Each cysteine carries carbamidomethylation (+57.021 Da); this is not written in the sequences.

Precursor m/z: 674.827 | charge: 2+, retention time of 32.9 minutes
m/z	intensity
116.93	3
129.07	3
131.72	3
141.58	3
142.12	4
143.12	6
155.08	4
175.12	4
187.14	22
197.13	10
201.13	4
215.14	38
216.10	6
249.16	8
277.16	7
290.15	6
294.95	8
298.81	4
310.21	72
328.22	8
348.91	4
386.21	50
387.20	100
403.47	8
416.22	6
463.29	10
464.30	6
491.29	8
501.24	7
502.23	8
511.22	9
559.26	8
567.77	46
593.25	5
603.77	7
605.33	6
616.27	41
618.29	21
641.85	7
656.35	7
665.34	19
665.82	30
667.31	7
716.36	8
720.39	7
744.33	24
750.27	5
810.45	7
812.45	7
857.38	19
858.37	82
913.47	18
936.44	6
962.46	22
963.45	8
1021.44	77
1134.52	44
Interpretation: LTLYNQNDPN(deam)R (confidence 80%) / LTLYNQN(deam)DPNR (confidence 20%)
Protein match: Endothelin receptor type B (EDNRB, P24530) | Residues: 347-357 | Species: Homo sapiens | Observed mass: 1347.639 Da
Peak identities, assuming the first:
y1: 175.12
a2: 187.14
b2-H2O: 197.13
b2: 215.14
int(LY-CO): 249.16
int(LY): 277.16
y2: 290.15
b3-H2O: 310.21
b3: 328.22
y3: 387.20
a4: 463.29
b4: 491.29
y4: 502.23
y8++: 511.22
y9-NH3++: 559.26
y9++: 567.77
b5: 605.33
y5: 616.27
y10++: 618.29
precursor-H2O++: 665.82
b6-NH3: 716.36
y6: 744.33
y7: 858.37
b8: 962.46
y8: 1021.44
y9: 1134.52

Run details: The biological source of the sample is Homo sapiens. The sample was digested using trypsin. Fragmentation type: HCD.